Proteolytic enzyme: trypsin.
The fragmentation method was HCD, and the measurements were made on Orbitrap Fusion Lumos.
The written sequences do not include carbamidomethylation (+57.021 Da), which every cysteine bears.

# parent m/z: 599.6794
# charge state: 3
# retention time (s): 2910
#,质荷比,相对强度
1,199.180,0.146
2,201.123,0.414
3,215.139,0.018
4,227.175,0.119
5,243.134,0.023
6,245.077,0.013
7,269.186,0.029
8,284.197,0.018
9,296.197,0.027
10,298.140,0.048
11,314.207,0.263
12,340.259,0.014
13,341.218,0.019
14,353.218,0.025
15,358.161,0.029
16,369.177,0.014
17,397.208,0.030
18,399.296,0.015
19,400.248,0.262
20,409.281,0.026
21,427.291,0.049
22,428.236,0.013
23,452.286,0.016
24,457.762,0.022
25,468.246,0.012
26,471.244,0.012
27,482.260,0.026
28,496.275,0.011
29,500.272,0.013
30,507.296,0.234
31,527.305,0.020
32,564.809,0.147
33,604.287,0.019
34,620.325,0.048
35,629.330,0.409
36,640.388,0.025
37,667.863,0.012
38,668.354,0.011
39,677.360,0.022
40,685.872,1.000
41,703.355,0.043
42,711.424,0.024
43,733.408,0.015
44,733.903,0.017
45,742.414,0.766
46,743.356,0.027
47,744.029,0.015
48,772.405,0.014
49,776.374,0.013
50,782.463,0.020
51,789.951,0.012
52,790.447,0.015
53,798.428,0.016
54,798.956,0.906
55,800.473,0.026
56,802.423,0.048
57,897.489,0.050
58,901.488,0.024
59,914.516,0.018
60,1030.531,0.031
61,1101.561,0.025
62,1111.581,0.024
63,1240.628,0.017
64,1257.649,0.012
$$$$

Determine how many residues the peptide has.
Residues: 16.

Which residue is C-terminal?
R = arginine.

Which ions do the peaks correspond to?
400.248 (y7^2), 914.516 (y8), 457.762 (y8^2), 507.296 (y9^2), 564.809 (y10^2), 1257.649 (y11), 629.330 (y11^2), 685.872 (y12^2), 742.414 (y13^2), 798.956 (y14^2), 201.123 (b2), 314.207 (b3), 427.291 (b4), 428.236 (y3-NH3), 527.305 (y4-NH3), 640.388 (y5-NH3), 711.424 (y6-NH3), 782.463 (y7-NH3), 897.489 (y8-NH3), 1111.581 (y10-NH3), 1240.628 (y11-NH3), 620.325 (y11-H2O^2), 677.360 (y12-NH3^2), 733.408 (y13-H2O^2), 733.903 (y13-NH3^2), 789.951 (y14-H2O^2), 790.447 (y14-NH3^2), 296.197 (b3-H2O), 409.281 (b4-H2O), 399.296 (a4), 199.180 (internal-IL-CO), 215.139 (internal-LE-CO), 227.175 (internal-IL), 243.134 (internal-LE), 245.077 (internal-ED), 284.197 (internal-ALV), 340.259 (internal-ILL), 358.161 (internal-LED), 471.244 (internal-LLED)

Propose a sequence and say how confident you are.
SILLLEDVDAALVNRR
Estimated confidence: 0.99

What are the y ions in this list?
y7, y8, y9, y10, y11, y12, y13 and y14.

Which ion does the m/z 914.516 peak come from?
At m/z 914.516 the ion is y8, which denotes the last 8 residues (DAALVNRR), charge 1+.

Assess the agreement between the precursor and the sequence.
Computed m/z 599.6791, giving +0.4 ppm error.

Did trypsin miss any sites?
1, namely after R15.